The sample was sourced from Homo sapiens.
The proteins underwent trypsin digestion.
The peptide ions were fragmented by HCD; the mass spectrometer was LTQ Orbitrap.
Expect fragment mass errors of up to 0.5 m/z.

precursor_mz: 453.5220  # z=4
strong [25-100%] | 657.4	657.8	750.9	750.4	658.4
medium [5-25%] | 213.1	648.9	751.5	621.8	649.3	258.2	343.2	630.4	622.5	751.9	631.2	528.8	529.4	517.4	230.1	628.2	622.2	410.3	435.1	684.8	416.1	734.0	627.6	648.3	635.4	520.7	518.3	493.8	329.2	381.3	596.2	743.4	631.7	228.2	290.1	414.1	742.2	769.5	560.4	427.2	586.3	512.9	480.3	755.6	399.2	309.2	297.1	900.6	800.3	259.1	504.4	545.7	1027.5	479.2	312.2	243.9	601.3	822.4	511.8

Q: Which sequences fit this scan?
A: LVVWAADRQAALTKLR
Certainty: 0.99

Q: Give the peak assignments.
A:
ion	m/z
b2	213.1
b3	312.2
y3	416.1
b4-H2O	480.3
y4	517.4
y9 2+	528.8
y10 2+	586.3
y11 2+	621.8
y5	630.4
b12 2+ or y12-H2O 2+	648.3
y12 2+	657.4
y13 2+	750.9
y8	900.6

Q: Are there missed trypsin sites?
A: The missed-cleavage count is 2, with no cut after R8 and K14.

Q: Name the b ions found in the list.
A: b2 and b3.

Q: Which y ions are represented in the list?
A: y3, y4, y5, y8, y9, y10, y11, y12 and y13.

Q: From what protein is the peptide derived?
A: Methylcrotonoyl-CoA carboxylase subunit alpha, mitochondrial (MCCC1, Q96RQ3), residues 437 to 452.